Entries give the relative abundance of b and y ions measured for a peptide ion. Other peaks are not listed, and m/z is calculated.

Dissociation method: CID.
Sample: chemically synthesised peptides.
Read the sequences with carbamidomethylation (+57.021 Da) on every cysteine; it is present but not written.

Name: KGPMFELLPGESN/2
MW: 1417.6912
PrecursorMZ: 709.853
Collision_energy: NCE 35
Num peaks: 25
220.093 17 y2
283.176 3 b3
349.135 4 y3
402.210 2 b7^2
406.157 6 y4
414.217 7 b4
503.210 778 y5
507.278 7 b9^2
561.285 52 b5
600.310 44 b11^2
616.294 93 y6
643.826 196 b12^2
690.328 21 b6
729.378 12 y7
803.412 89 b7
858.420 12 y8
916.496 999 b8
1005.489 9 y9
1013.549 9 b9
1070.570 13 b10
1136.529 1 y10
1199.613 103 b11
1233.582 3 y11
1286.645 15 b12
1290.604 3 y12

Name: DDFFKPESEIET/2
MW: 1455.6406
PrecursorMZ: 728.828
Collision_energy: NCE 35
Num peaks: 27
231.061 176 b2
249.108 93 y2
362.192 63 y3
375.676 4 b6^2
378.130 213 b3
440.198 4 b7^2
491.235 21 y4
525.198 403 b4
540.266 14 y9^2
548.235 91 b9^2
578.267 61 y5
604.777 486 b10^2
613.801 153 y10^2
653.293 290 b5
669.298 999 b11^2
671.314 338 y11^2
707.309 53 y6
750.346 12 b6
804.362 427 y7
879.388 144 b7
932.457 322 y8
966.420 72 b8
1079.526 143 y9
1095.463 540 b9
1208.547 962 b10
1226.594 14 y10
1337.590 82 b11

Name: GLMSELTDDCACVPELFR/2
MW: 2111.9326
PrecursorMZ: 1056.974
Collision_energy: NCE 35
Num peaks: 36
322.187 13 y2
389.185 2 b4
435.271 48 y3
518.228 6 b5
564.314 14 y4
576.270 1 y9^2
631.312 18 b6
633.784 1 y10^2
661.367 999 y5
732.360 18 b7
741.821 2 y12^2
760.435 154 y6
798.363 4 y13^2
847.387 18 b8
862.885 4 y14^2
906.401 13 y15^2
920.466 114 y7
962.414 29 b9
991.503 66 y8
1028.463 4 y17^2
1122.444 19 b10
1151.534 67 y9
1193.481 45 b11
1266.561 68 y10
1353.512 70 b12
1381.588 85 y11
1452.580 358 b13
1482.635 94 y12
1549.633 4 b14
1595.719 38 y13
1678.676 21 b15
1724.762 4 y14
1791.760 25 b16
1811.794 4 y15
1938.828 19 b17
1942.834 1 y16

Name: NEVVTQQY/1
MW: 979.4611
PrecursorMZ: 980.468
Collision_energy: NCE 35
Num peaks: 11
310.140 93 y2
343.161 269 b3
438.198 112 y3
442.230 292 b4
539.246 468 y4
543.277 166 b5
638.314 297 y5
671.336 487 b6
737.383 201 y6
799.394 999 b7
866.425 19 y7

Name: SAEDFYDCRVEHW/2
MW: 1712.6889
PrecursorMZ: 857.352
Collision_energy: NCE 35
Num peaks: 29
288.119 12 b3
342.156 53 y2
403.146 40 b4
443.703 43 y6^2
471.199 80 y3
501.217 28 y7^2
550.214 71 b5
570.267 22 y4
582.748 35 y8^2
622.256 21 b10^2
656.282 200 y9^2
686.777 37 b11^2
713.278 157 b6
713.796 157 y10^2
726.368 155 y5
755.307 999 b12^2
778.317 96 y11^2
828.305 232 b7
886.399 495 y6
988.335 23 b8
1001.426 230 y7
1144.436 23 b9
1164.489 123 y8
1243.505 63 b10
1311.557 42 y9
1372.547 158 b11
1426.584 19 y10
1509.606 14 b12
1555.627 4 y11

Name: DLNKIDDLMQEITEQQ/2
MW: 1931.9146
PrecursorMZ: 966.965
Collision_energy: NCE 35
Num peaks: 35
275.135 37 y2
343.161 19 b3
404.178 48 y3
464.243 3 b8^2
471.256 81 b4
505.225 467 y4
584.340 213 b5
618.309 261 y5
658.314 28 b11^2
699.367 317 b6
747.352 283 y6
765.379 68 b13^2
795.888 33 y13^2
814.394 271 b7
829.901 84 b14^2
852.909 185 y14^2
875.411 688 y7
893.930 506 b15^2
909.451 198 y15^2
927.478 697 b8
1006.451 502 y8
1058.519 698 b9
1119.535 144 y9
1186.577 470 b10
1234.562 118 y10
1315.620 441 b11
1349.589 120 y11
1428.704 999 b12
1462.673 53 y12
1529.752 216 b13
1590.768 17 y13
1658.794 312 b14
1704.811 1 y14
1786.853 75 b15
1817.895 1 y15

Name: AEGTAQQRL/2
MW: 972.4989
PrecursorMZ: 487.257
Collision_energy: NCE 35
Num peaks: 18
201.087 387 b2
258.108 86 b3
288.203 212 y2
308.182 32 y5^2
359.156 177 b4
387.217 538 y7^2
416.262 347 y3
421.709 629 b8^2
430.193 145 b5
451.738 146 y8^2
544.320 509 y4
558.252 83 b6
615.357 530 y5
686.310 68 b7
716.405 132 y6
773.426 999 y7
842.411 18 b8
902.469 3 y8

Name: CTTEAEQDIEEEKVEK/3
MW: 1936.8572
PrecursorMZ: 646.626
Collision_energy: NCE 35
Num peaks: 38
188.116 1 y3^2
252.163 2 y4^2
262.086 50 b2
276.155 14 y2
316.684 3 y5^2
363.133 12 b3
375.224 13 y3
381.206 4 y6^2
445.727 9 y7^2
492.176 15 b4
502.269 90 y8^2
503.319 32 y4
559.782 29 y9^2
563.213 11 b5
623.812 36 y10^2
632.361 26 y5
688.333 99 y11^2
692.256 11 b6
723.852 309 y12^2
761.404 36 y6
788.373 215 y13^2
820.314 12 b7
831.862 8 b14^2
838.897 999 y14^2
889.421 94 y15^2
890.447 101 y7
896.383 16 b15^2
935.341 32 b8
1003.531 21 y8
1048.425 6 b9
1118.558 16 y9
1177.468 2 b10
1246.616 3 y10
1306.510 2 b11
1375.659 1 y11
1435.553 3 b12
1446.696 1 y12
1563.648 1 b13

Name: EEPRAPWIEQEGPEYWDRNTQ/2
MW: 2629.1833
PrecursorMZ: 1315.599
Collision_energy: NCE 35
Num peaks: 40
512.246 9 b4
518.268 154 y4
583.283 8 b5
618.804 1 b10^2
633.281 9 y10^2
633.295 9 y5
680.336 1 b6
683.325 1 b11^2
760.362 1 b13^2
819.374 13 y6
866.416 6 b7
906.415 1 b15^2
975.935 2 y15^2
979.500 15 b8
982.438 104 y7
999.455 1 b16^2
1024.461 8 y16^2
1059.979 6 y17^2
1108.542 86 b9
1111.480 6 y8
1135.019 21 b18^2
1138.030 11 y18^2
1186.556 999 y19^2
1192.041 21 b19^2
1208.533 32 y9
1236.601 16 b10
1242.564 136 b20^2
1251.078 67 y20^2
1265.555 232 y10
1365.643 111 b11
1394.597 15 y11
1422.665 14 b12
1519.718 3 b13
1522.656 69 y12
1648.760 50 b14
1651.698 18 y13
1764.782 12 y14
1811.823 7 b15
1950.862 5 y15
1997.903 7 b16

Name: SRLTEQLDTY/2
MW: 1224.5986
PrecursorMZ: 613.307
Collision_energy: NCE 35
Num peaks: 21
182.081 55 y1
244.140 20 b2
283.129 154 y2
357.224 17 b3
358.190 6 b6^2
398.156 79 y3
414.732 21 b7^2
458.272 62 b4
472.246 44 b8^2
511.240 60 y4
522.770 999 b9^2
569.791 5 y9^2
587.315 115 b5
639.298 62 y5
715.373 132 b6
768.341 37 y6
828.457 309 b7
869.389 11 y7
943.484 336 b8
982.473 24 y8
1044.532 225 b9

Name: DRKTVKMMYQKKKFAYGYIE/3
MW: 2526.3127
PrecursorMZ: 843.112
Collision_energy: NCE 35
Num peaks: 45
251.143 15 b4^2
261.145 63 y2
272.135 23 b2
400.230 22 b3
424.208 40 y3
430.245 45 b7^2
481.229 51 y4
495.750 113 y8^2
495.765 113 b8^2
501.278 30 b4
577.296 215 b9^2
600.346 85 b5
641.326 257 b10^2
644.293 159 y5
687.874 50 y11^2
705.373 491 b11^2
715.330 208 y6
728.441 487 b6
769.406 999 y12^2
769.421 999 b12^2
833.468 527 b13^2
834.926 405 y13^2
859.482 87 b7
862.398 38 y7
900.447 78 y14^2
907.002 231 b14^2
942.521 461 b15^2
964.494 78 y15^2
990.493 264 y8
990.522 264 b8
1024.053 515 b16^2
1052.563 283 b17^2
1064.552 94 y17^2
1118.588 242 y9
1128.600 176 y18^2
1134.095 605 b18^2
1153.586 99 b9
1190.637 134 b19^2
1206.650 20 y19^2
1246.683 96 y10
1281.644 70 b10
1374.742 23 y11
1409.739 65 b11
1537.805 41 y12
1537.834 41 b12